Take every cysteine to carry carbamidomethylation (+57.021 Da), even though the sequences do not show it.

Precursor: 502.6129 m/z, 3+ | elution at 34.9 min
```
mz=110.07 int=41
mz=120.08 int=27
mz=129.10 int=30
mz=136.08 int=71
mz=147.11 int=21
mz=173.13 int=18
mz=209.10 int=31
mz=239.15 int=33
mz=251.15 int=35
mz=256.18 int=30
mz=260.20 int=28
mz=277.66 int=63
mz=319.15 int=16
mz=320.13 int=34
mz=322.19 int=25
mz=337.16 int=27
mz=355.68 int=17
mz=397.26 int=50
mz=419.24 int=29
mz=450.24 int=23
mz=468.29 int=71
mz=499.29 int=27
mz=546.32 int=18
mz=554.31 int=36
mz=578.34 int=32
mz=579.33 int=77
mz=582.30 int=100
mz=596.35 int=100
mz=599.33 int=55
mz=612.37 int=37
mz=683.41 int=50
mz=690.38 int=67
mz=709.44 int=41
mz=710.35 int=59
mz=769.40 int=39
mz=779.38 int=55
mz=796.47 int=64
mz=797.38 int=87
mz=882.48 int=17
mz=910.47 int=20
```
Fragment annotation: y1 +K (147.11) | y2 +L (260.20) | y3 +H (397.26) | y4 +A (468.29) | y5 +Q (596.35) | y6 +L (709.44) | y7 +S (796.47) | b2 +VR (256.18) | b3 +Y (419.24) | b4 +Y (582.30) | b5^2 +Q (355.68) | b7 +SL (910.47) | y1-H2O (129.10) | y5-NH3 (579.33) | b2-NH3 (239.15) | b2-NH3^2 (120.08) | b6-H2O (779.38) | a4 (554.31) | a7 (882.48) | internal-AH (209.10) | internal-HL (251.15) | internal-AHL (322.19) | internal-QAH (337.16) | internal-LQAH (450.24) | Imm-H (110.07) | Imm-Y (136.08)
Sequence: VRYYQSLQAHLK - 0.99
Modifications: none
Chemical formula: C69H108N20O18
Calculated monoisotopic mass: 1504.8150 Da
Share of listed intensity explained: 65%
Residues whose order the peaks leave open: V1-R2

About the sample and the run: organism=Homo sapiens. Proteins were digested with trypsin. Fragmentation type: HCD.